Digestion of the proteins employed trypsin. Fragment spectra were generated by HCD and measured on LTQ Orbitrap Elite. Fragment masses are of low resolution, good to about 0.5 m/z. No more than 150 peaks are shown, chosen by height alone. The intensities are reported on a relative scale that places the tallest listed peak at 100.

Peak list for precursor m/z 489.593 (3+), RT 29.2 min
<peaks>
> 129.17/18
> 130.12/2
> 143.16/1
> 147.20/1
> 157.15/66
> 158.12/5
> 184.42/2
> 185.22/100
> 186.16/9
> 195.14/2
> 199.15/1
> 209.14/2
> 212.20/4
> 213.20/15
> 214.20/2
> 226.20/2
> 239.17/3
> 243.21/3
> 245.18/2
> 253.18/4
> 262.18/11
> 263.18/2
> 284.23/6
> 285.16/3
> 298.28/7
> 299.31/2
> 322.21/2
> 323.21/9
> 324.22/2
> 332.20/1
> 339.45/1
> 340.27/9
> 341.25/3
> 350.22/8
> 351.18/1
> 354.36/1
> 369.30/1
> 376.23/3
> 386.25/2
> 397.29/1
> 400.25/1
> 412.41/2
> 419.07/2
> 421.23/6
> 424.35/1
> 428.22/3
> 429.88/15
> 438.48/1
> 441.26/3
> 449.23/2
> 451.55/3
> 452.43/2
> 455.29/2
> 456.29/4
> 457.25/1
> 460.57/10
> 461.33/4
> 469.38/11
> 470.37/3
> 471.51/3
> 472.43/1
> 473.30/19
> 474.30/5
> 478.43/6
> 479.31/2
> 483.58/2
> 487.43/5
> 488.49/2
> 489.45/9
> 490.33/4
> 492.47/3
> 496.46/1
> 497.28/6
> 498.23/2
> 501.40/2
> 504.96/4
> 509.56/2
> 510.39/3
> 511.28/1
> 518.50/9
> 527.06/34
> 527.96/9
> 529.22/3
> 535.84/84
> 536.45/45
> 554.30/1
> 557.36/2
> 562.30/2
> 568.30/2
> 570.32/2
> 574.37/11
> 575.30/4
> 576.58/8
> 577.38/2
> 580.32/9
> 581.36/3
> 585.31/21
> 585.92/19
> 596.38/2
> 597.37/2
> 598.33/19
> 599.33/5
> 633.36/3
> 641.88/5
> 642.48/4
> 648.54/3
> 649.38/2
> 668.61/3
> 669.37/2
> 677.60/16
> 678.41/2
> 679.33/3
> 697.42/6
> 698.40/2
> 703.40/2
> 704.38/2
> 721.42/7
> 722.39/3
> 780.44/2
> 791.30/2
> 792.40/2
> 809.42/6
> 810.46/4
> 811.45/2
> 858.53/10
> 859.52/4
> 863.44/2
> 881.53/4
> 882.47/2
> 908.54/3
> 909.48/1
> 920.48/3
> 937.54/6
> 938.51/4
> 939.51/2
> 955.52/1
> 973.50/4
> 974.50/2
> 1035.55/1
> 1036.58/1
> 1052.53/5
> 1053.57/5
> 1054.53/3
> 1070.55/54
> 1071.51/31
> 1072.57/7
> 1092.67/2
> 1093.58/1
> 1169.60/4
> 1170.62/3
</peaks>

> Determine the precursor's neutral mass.
1465.757 Da, i.e. (m/z − 1.00728) × 3.

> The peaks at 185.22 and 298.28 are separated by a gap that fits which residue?
That is a gap of 113.06, so it matches leucine or isoleucine (L/I) (residue mass 113.08).

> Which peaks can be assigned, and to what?
ion	m/z
y2+	262.18
y3+	376.23
y4+	473.30
y5+	574.37
y6+	721.42
y7+	858.53
y7++	429.88
y8+	973.50
y8++	487.43
y9+	1070.55
y9++	535.84
y10+	1169.60
y10++	585.31
y11++	641.88
y12++	677.60
b2+	185.22
b3+	298.28
y4-NH3+	456.29
a2+	157.15
y4-NH3+ 13C	457.25
y4+ 13C	474.30
y5+ 13C	575.30
y6+ 13C	722.39
y7+ 13C	859.52
y8+ 13C	974.50
y9+ 13C	1071.51
y10+ 13C	1170.62

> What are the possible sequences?
IAIVPDHFTPNKD [99%]

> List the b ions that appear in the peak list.
b2 and b3.

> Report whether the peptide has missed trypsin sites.
The missed-cleavage count is 1, with no cut after K12.

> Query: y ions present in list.
y2, y3, y4, y5, y6, y7, y8, y9, y10, y11 and y12.

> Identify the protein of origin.
3-isopropylmalate dehydratase large subunit (leuC, B8I4G0, Ruminiclostridium cellulolyticum), residues 60 to 72.